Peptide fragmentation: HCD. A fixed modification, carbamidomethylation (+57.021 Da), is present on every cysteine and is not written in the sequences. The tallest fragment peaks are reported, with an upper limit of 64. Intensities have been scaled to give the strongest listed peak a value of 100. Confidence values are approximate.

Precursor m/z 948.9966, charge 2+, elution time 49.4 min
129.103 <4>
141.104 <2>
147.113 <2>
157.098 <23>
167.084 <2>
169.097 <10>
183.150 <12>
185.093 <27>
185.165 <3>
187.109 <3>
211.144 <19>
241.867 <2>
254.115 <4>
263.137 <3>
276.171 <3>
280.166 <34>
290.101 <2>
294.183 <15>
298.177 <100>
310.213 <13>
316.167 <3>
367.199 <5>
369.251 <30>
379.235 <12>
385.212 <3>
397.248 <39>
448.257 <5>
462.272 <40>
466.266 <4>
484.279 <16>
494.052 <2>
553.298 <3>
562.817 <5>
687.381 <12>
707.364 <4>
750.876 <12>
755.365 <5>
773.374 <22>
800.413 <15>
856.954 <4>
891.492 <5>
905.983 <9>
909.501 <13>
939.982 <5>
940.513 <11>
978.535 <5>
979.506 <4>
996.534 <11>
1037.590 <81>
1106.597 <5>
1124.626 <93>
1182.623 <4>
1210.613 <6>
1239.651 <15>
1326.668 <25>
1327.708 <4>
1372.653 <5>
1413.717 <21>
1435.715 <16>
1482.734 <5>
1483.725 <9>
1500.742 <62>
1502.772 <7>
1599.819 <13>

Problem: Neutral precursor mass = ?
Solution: Applying (m/z − 1.00728) × 2 yields 1895.979 Da.

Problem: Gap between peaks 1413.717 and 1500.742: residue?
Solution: Observed 87.025, residue mass 87.032, matched to serine (S).

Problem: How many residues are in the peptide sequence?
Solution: 18 amino acid residues.

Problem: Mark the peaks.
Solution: 147.113 y1 +K, 294.183 y2 +F, 462.272 y4 +PA, 687.381 y6 +PQ, 1037.590 y9 +PPR, 1124.626 y10 +S, 562.817 y10++, 1239.651 y11 +D, 1413.717 y13 +SS, 707.364 y13++, 1500.742 y14 +S, 750.876 y14++, 1599.819 y15 +V, 800.413 y15++, 856.954 y16++ +L, 185.093 b2 +SP, 298.177 b3 +L, 397.248 b4 +V, 484.279 b5 +S, 773.374 b8 +SSD, 1210.613 b12, 1435.715 b14 +PQ, 129.103 y1-H2O, 276.171 y2-H2O, 1482.734 y14-H2O, 1483.725 y14-NH3, 167.084 b2-H2O, 280.166 b3-H2O, 379.235 b4-H2O, 466.266 b5-H2O, 553.298 b6-H2O, 755.365 b8-H2O, 157.098 a2, 369.251 a4, 1182.623 a12, 939.982 precursor-H2O++, 141.104 int PA-CO, 169.097 int PA, 183.150 int PL-CO, 187.109 int VS, 211.144 int PL, 290.101 int SSD, 310.213 int PLV, 316.167 int PAF

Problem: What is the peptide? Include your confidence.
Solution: SPLVSSSDSPPRPQPAFK
Confidence: very high, 99%
Not ruled out: none close

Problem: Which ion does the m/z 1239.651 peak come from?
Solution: m/z 1239.651 corresponds to y11, i.e. the last 11 residues (DSPPRPQPAFK), charge 1+.

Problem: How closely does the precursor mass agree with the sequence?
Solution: The theoretical value, m/z 948.9943, yields a relative error of +2.4 ppm.

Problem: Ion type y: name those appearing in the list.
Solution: y1, y2, y4, y6, y9, y10, y11, y13, y14, y15 and y16.